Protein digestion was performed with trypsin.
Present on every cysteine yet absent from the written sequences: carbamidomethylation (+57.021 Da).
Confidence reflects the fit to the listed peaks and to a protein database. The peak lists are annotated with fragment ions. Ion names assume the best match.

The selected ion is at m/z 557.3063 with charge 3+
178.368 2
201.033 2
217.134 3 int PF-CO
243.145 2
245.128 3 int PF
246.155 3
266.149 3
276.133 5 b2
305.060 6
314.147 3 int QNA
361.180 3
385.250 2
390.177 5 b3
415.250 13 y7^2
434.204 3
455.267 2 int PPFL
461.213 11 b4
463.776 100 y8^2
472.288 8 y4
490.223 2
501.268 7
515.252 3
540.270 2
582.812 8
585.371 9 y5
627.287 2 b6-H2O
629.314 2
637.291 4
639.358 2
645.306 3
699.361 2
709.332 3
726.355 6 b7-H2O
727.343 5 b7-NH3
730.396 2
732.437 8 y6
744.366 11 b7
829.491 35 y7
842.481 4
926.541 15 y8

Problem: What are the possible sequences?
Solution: FQNAPSVPPFLSLPR
Est. probability: 0.99

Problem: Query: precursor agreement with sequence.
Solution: Using the theoretical m/z of 557.3069, one obtains an error of -1.0 ppm.

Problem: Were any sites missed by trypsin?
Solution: The peptide contains none.

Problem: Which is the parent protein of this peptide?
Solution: Transducin/WD40 repeat-like superfamily protein (TWD40-2, F4KIH8), residues 813 to 827; number of other genes with the same peptide: 6.

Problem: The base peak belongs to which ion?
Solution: Ion: y8^2. m/z: 463.776. Corresponds to the last 8 residues (PPFLSLPR), charge 2+.